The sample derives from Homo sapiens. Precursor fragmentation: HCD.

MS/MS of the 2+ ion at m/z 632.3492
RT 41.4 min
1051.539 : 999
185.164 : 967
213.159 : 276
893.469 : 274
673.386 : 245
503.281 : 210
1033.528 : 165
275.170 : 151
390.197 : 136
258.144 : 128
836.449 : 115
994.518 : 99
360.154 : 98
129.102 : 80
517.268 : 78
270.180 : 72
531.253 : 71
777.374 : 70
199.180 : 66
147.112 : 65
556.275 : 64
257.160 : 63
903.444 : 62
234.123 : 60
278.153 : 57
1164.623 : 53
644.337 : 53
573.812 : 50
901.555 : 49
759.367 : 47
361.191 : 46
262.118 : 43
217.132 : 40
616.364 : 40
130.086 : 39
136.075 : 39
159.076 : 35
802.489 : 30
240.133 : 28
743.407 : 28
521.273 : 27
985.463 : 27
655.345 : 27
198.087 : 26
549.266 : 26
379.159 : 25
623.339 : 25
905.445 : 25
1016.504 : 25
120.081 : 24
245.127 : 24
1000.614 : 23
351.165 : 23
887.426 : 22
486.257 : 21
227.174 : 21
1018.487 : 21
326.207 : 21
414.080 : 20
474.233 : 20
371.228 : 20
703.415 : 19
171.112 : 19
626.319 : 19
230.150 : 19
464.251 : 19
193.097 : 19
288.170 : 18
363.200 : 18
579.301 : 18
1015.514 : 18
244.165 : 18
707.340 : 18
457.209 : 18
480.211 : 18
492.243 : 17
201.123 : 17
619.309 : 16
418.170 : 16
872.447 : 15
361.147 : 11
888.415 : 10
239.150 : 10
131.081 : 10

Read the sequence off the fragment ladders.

With a charge of 2+, the precursor at m/z 632.3492 amounts to 1262.684 Da as a neutral molecule.

y series, reading in from the C-terminus, initial value water plus a proton (19.018):
y1 147.112: +128.094 = K
y2 275.170: +128.058 = Q
y3 390.197: +115.027 = D
y4 503.281: +113.084 = L/I
y5 616.364: +113.083 = L/I
y6 673.386: +57.022 = G
y7 836.449: +163.063 = Y
y8 893.469: +57.020 = G
y9 994.518: +101.049 = T
y10 1051.539: +57.021 = G
y11 1164.623: +113.084 = L/I
Last y -> MH+ (whole peptide): 99.07 = V

Series: b; read from: N-terminus; start: a proton (1.007):
b2 213.159: +212.152 = maybe L/I + V; order not shown
b3 270.180: +57.021 = G
b4 371.228: +101.048 = T

Peptide match VIGTGYGILDQK; calc. mass 1262.687 Da. Caveat: nothing in these steps tells L from I.

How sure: high
Identified fragments: y1-H2O (129.102), y1-NH3 (130.086), int. GT-CO (131.081), imm. Y (136.075), y1 (147.112), int. GT (159.076), int. IG (171.112), a2 (185.164), int. IL-CO (199.180), b2 (213.159), int. IL (227.174), y2-H2O (257.160), y2-NH3 (258.144), b3 (270.180), y2 (275.170), b4 (371.228), int. GTGY (379.159), y3 (390.197), y4-NH3 (486.257), y4 (503.281), y10-H2O++ (517.268), y11-H2O++ (573.812), y5 (616.364), precursor-H2O++ (623.339), y6 (673.386), b8-H2O (743.407), y7 (836.449), y8 (893.469), y9 (994.518), y10-H2O (1033.528), y10 (1051.539), y11 (1164.623)